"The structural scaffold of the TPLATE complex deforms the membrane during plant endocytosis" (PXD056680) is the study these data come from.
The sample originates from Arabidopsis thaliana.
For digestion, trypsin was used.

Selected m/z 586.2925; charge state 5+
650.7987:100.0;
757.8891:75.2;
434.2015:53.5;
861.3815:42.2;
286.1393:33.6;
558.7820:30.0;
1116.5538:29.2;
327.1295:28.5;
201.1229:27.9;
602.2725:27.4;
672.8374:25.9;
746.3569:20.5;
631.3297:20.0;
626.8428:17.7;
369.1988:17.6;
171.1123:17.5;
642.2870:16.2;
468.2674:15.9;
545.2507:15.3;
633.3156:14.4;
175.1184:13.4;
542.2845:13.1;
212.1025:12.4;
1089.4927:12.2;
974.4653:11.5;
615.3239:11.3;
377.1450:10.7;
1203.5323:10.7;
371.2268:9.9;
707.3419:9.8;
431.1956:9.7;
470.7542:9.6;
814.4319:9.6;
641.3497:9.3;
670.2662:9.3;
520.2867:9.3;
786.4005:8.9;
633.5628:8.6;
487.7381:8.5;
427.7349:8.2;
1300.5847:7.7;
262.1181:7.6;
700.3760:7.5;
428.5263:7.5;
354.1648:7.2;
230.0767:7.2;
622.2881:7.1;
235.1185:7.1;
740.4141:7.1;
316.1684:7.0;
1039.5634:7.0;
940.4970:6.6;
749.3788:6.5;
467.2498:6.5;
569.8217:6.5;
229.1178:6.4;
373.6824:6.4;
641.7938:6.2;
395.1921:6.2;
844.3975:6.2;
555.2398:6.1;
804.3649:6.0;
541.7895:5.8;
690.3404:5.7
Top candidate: GLDIPHVAHVVNFDLPNDIDDYVH(+57.02)R
Conf.: very likely
Other contenders: nothing close
Modified residues: carbamidomethylation on H24 | Elemental formula: C131H195N37O40 | Precursor error: -3.4 ppm | Matched intensity: 81% | Bonds covered: 18 of 24 | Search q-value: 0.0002 | Order not shown by the fragments: G1-L2, I4-H9
Interpreted peaks: 171.11 b2, 175.12 y1, 201.12 LD-CO internal, 212.10 PN internal, 229.12 LD internal, 230.08 ND internal, 235.12 PH internal, 262.12 NF internal, 286.14 b3, 316.17 y4^2, 327.13 PND internal, 369.20 y2, 373.68 y5^2, 377.15 NFD internal, 431.20 y6^2, 434.20 y10^3, 467.25 b13^3, 468.27 y3, 470.75 b9^2, 487.74 y7^2, 520.29 b10^2, 542.28 PHVAH internal, 545.25 y8^2, 555.24 PNDID internal, 569.82 b11^2, 602.27 y9^2, 615.32 b6-H2O, 626.84 b12^2, 631.33 y4, 641.35 PHVAHV internal, 641.79 y10-H2O^2, 642.29 y10-NH3^2, 650.80 y10^2, 670.27 PNDIDD internal, 700.38 b13^2, 707.34 y11^2, 746.36 y5, 749.38 b14-NH3^2, 757.89 b14^2, 814.43 b15^2, 861.38 y6, 940.50 b9, 974.47 y7, 1039.56 b10, 1089.49 y8, 1203.53 y9, 1300.58 y10